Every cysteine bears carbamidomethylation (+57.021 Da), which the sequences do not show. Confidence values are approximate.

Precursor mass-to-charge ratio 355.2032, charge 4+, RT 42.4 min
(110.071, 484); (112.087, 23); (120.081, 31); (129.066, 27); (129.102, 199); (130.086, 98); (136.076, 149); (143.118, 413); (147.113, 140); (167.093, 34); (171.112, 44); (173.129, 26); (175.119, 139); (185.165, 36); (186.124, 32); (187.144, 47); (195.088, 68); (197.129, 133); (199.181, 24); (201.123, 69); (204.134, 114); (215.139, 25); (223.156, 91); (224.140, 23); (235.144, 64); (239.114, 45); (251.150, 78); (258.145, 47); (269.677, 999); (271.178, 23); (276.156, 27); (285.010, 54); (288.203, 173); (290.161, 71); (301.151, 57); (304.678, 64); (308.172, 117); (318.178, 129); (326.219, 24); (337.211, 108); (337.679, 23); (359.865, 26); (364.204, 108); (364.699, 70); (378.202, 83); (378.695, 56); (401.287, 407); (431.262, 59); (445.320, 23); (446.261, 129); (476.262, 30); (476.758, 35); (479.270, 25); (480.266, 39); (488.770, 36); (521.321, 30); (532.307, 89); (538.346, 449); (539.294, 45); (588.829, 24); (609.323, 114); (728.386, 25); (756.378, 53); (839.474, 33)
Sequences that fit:
1) QLVTHGHITINGK (prob. 99%)
PTMs: none
Formula: C62H104N20O18
Calculated mass: 1416.7837 Da
Precursor error: -0.0 ppm
Matched intensity: 30%
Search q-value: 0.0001
Source protein: Small ribosomal subunit protein uS4 (rpsD, A0A857DGL1)
Protein positions: 119-131
Precursor neutral mass: 1416.784 Da
Peak identities:
imm. H: 110.07
y1-H2O: 129.10
y1-NH3: 130.09
y1: 147.11
y2-H2O: 186.12
y2: 204.13
b2-H2O: 224.14
y5-NH3++: 258.15
y3-NH3: 301.15
int GHI: 308.17
y3: 318.18
y10+++: 359.87
b7-H2O++: 378.20
b7-NH3++: 378.70
y4: 431.26
y9++: 488.77
y5: 532.31
y10++: 539.29
y11++: 588.83
b7-NH3: 756.38
y8: 839.47

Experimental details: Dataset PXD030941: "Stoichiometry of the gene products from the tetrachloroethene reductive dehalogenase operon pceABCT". Sample species: Dehalobacter restrictus. Enzymatic digestion was performed using trypsin. Setup: Orbitrap Exploris 480, HCD.